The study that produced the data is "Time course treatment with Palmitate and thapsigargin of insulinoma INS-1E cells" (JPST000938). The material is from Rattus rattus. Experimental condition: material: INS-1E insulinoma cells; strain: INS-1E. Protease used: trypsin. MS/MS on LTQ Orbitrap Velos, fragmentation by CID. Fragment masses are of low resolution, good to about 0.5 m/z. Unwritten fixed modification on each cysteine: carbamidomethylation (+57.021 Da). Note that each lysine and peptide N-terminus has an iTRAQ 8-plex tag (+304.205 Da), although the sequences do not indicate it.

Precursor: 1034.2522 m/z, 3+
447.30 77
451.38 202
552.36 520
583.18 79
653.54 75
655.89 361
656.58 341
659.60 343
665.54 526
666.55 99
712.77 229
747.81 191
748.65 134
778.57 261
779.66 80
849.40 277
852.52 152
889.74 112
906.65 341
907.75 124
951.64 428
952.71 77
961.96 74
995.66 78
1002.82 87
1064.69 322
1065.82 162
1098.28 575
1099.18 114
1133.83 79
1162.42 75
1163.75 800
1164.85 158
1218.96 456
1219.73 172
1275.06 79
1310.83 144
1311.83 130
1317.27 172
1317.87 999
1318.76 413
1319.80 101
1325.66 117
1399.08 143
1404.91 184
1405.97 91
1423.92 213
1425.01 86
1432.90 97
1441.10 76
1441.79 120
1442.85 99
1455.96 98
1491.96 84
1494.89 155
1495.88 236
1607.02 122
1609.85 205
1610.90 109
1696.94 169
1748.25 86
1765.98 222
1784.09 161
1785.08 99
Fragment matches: y1 451.38, y2 552.36, b9++ 655.89, y9++ 659.60, y3 665.54, y3 isotope 666.55, y4 778.57, y4 isotope 779.66, b13++ 849.40, b5 852.52, y5 906.65, y5 isotope 907.75, b6 951.64, b6 isotope 952.71, b7 1064.69, b7 isotope 1065.82, b18++ 1098.28, y7 1133.83, b19++ 1162.42, b8 1163.75, b8 isotope 1164.85, b20++ 1218.96, b21++ 1275.06, b9 1310.83, b9 isotope 1311.83, y9 1317.87, y9 isotope 1318.76, b22++ 1325.66, y10 1404.91, y10 isotope 1405.97, b10 1423.92, b10 isotope 1425.01, y11 1491.96, b11 1494.89, y12 1607.02, b12 1609.85, b12 isotope 1610.90, b13 1696.94, b14-H2O 1765.98, b14 1784.09, b14 isotope 1785.08
Likeliest peptide: LAAYEVLVM(ox)LADSSPSNLQIITK - 99%
Theoretical neutral mass: 3099.7351 Da
Error: -0.1 ppm
Explained intensity: 77%
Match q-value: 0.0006
Observed mass: 3099.735 Da
Residues the ladder does not order: L1-E5, P15-S16, N17-L18